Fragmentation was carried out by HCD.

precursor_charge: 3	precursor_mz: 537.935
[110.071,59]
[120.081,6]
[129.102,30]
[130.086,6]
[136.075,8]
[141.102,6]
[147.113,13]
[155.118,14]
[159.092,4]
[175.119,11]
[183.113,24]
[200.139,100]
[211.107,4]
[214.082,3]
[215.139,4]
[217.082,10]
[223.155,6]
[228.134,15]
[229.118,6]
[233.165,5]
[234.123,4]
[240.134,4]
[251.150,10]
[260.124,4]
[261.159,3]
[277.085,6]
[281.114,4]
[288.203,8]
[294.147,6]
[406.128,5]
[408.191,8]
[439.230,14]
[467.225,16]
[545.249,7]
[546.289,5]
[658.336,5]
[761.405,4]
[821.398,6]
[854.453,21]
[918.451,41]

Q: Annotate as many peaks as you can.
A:
200.139,a2
110.071,H immonium
918.451,y7
129.102,y1-H2O
854.453,y7-CH4SO
467.225,int(SELH)
228.134,b2
147.113,y1
217.082,int(SE)
251.150,int(LH)
408.191,y3
136.075,Y immonium
545.249,y4
130.086,y1-NH3
294.147,y2
223.155,int(LH-CO)
821.398,y6
658.336,y5
211.107,b2-NH3

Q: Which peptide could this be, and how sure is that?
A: NLSELHPYLHNM[Oxidation]K 0.99

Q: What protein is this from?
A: Receptor-type tyrosine-protein phosphatase C (PTPRC, P08575), residues 921 to 933.

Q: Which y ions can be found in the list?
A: y1, y2, y3, y4, y5, y6 and y7.

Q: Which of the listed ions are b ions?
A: b2.

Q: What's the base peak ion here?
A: The peak at m/z 200.139 is the ion a2, which here means the first 2 residues (NL), charge 1+, minus CO.